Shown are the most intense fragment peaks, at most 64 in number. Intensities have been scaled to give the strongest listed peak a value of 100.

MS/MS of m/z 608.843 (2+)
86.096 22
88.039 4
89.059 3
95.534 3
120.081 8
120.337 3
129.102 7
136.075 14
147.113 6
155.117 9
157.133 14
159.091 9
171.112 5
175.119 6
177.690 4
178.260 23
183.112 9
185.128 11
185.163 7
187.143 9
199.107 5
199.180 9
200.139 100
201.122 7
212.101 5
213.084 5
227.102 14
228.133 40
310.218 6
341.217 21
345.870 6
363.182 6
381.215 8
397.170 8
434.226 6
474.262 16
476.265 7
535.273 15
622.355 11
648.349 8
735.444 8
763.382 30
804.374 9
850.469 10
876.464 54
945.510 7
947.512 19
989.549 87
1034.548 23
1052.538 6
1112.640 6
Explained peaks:
mz,ion
200.139,a2
989.549,y9
876.464,y8
228.133,b2
763.382,y7
86.096,imm. L/I
341.217,b3
535.273,y5
648.349,y6
129.102,y1-18
434.226,y4
147.113,y1
363.182,y3
88.039,imm. D
Rank 1: NILIDITATDK, secure
PTMs: none; Formula: C53H93N13O19; Theoretical neutral mass: 1215.6711 Da; Precursor neutral mass: 1215.671 Da
Further peaks fit a co-eluting peptide: AISPDITLFNK [z=2] - b2 185.128, y5 622.355, y7 850.469, y8 947.512, y9 1034.548

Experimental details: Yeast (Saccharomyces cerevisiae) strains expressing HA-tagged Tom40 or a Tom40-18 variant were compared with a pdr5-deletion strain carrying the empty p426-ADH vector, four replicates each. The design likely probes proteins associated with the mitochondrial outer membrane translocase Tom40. Experimental condition: organism: Saccharomyces cerevisiae. The enzyme used for digestion was trypsin. The data were collected using HCD fragmentation.